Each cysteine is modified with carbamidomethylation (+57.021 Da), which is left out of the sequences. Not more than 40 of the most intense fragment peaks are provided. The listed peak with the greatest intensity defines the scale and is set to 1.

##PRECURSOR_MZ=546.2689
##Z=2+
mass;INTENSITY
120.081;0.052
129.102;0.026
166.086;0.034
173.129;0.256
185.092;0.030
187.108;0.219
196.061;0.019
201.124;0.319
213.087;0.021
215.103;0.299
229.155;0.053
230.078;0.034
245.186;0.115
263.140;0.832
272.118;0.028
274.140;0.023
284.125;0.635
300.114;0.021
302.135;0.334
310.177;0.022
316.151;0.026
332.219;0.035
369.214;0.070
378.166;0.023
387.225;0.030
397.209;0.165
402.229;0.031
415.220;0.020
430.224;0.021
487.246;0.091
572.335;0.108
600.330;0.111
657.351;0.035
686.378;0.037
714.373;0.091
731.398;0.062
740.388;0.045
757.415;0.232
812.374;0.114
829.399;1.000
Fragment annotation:
y1	166.09
y2	263.14
y3	378.17
b3	430.22
b4	487.25
b5	600.33
b6	657.35
b7	714.37
b8	829.40
b2-NH3	300.11
b8-NH3	812.37
a3	402.23
a5	572.34
a7	686.38
int(DP-CO)	185.09
int(DP)	213.09
int(GGD)	230.08
immonium F	120.08
Sequences that fit:
  RCIGIGGDPF: 99%
Calculated monoisotopic mass: 1090.5230 Da; Mass error: +0.3 ppm; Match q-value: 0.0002; Protein match: Succinate--CoA ligase [ADP/GDP-forming] subunit alpha, mitochondrial (sucl-2, O02642); Protein's organism: Caenorhabditis elegans

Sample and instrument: The sample derives from Caenorhabditis elegans. Meiotic nuclei isolated from young adults; anti-HA immunoprecipitation of SYP-4::HA, SDS-PAGE, in-gel trypsin or chymotrypsin digestion; nanoLC C18 (HSS T3) coupled to Orbitrap Fusion Lumos, positive mode, data-dependent MS/MS; Mascot search with phospho (STY). Sample conditions: strain: syp-4::ha(ie29); gfp::cosa-1(meIs8); genotype: HA-tagged SYP-4, GFP-tagged COSA-1; material: meiotic nuclei from germline; time: young adult (48 hours after L1); medium: peptone-enriched nematode growth medium with E. coli OP50; treatment: bait: anti-HA antibody (SYP-4::HA); extract: anti-HA immunoprecipitation, in-gel digestion. The digesting enzyme was chymotrypsin.